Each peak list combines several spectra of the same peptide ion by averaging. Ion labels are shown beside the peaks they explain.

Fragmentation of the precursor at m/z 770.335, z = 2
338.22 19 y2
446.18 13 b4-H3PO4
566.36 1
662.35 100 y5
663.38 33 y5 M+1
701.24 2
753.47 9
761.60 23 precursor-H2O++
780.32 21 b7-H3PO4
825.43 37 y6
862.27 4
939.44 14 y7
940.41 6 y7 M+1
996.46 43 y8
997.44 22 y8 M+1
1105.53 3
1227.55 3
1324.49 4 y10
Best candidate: TNT[Phospho]FGNYPNIYR
Confidence: 0.60
Other candidates: T[Phospho]NTFGNYPNIYR, probability 0.40
The peaks do not settle the modification site.

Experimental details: The sample comes from Plasmodium falciparum. Precursor fragmentation: CID. Expect fragment mass errors of up to 0.5 m/z.